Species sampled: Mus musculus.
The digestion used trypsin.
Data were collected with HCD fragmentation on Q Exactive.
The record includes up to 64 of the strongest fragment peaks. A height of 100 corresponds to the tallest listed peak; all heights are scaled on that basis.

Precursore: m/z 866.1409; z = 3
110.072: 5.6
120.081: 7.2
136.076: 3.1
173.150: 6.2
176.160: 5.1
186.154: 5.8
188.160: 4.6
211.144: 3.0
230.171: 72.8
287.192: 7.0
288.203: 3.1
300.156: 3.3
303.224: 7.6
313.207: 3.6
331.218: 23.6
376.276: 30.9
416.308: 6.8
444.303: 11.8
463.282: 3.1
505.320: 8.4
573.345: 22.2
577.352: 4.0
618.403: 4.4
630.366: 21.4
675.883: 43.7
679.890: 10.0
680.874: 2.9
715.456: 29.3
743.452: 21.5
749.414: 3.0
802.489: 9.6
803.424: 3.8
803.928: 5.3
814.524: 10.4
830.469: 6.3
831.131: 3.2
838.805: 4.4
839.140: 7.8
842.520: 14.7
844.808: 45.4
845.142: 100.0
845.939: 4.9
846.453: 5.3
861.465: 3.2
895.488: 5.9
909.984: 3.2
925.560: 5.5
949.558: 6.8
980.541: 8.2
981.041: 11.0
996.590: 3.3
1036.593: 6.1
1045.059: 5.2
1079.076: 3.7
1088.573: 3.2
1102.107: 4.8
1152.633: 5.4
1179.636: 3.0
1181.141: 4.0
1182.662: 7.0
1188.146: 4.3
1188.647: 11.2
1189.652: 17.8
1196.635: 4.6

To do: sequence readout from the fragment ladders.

The neutral mass is 2595.401 Da for the 3+ precursor at m/z 866.1409.

Starting from water plus a proton (19.018), the y series reads from the C-terminus:
y1 376.276: +357.258 = K(+229.16)
y2 505.320: +129.044 = E
y3 618.403: +113.083 = L/I
y4 715.456: +97.053 = P
y5 802.489: +87.033 = S
y6 949.558: +147.069 = F
y7 1036.593: +87.035 = S
Between the last y ion and the whole peptide (MH+): 1559.82 = residues left unassigned

b ladder as read from the N-terminus, with a proton (1.007) as the base:
b1 331.218: +330.211 = T with the terminal +229.16
b2 444.303: +113.085 = L/I
b3 573.345: +129.042 = E
b4 630.366: +57.021 = G
b5 743.452: +113.086 = L/I
b6 842.520: +99.068 = V

The complement of y 1036.593 lies 718.30 from b 842.520: residues left unassigned

Reading, N- to C-terminus: (tmt)-TLEGLV<718.30>SFSPLEK(tmt) (unresolved stretches are given as masses). Mass does not tell L from I, so L stands for either.

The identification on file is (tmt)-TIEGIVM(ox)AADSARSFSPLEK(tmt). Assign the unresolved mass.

M(ox)AADSAR accounts for the 718.30 gap (calc. 718.307).
The whole peptide comes to 2595.398 Da, against 2595.401 measured.

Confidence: 99%
Peak labels: 120.081 immonium F; 230.171 intact tag; 300.156 internal-IEG; 303.224 a1; 331.218 b1; 376.276 y1; 416.308 a2; 444.303 b2; 505.320 y2; 573.345 b3; 618.403 y3; 630.366 b4; 675.883 y10²⁺; 715.456 y4; 743.452 b5; 802.489 y5; 814.524 a6; 842.520 b6; 844.808 prec-CH4SO³⁺; 845.142 prec-CH4SO³⁺ isotope; 925.560 b7-CH4SO; 949.558 y6; 996.590 b8-CH4SO; 1036.593 y7; 1182.662 b10-CH4SO